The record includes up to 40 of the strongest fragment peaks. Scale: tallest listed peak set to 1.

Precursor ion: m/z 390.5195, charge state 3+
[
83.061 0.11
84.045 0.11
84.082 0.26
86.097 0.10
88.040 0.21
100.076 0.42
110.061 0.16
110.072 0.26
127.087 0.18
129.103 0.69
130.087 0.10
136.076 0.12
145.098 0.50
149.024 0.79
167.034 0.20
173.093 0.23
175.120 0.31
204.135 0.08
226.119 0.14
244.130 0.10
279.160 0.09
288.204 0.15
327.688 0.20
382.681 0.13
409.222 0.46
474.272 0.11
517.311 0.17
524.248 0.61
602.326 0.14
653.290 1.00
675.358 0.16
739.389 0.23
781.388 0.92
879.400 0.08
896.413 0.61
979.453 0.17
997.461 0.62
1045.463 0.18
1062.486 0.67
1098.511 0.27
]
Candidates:
1. ATTDKEDAYR	99%
Formula: C48H76N14O20; Precursor error: +0.5 ppm; Matched intensity: 55%; Measured neutral mass: 1168.537 Da
Explained peaks: 175.120 (y1); 409.222 (y3); 524.248 (y4); 653.290 (y5); 781.388 (y6); 896.413 (y7); 997.461 (y8); 1098.511 (y9); 173.093 (b2); 382.681 (y6-NH3(2+)); 979.453 (y8-H2O); 145.098 (a2); 244.130 (int(DK)); 84.045 (immonium E-H2O); 84.082 (immonium K-NH3); 88.040 (immonium D); 136.076 (immonium Y)

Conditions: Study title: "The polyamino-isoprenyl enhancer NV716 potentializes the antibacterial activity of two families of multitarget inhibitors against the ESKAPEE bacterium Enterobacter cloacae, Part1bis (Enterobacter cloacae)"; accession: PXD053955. Species: Enterobacter cloacae. Conditions of this sample: strain: ATCC 23355; material: cell lysate; extract: streptavidin enrichment of click-labelled proteins. The digestion used trypsin. For these measurements the instrument was Q Exactive Plus. The software merged each recognised isotope cluster into one peak at charge 1.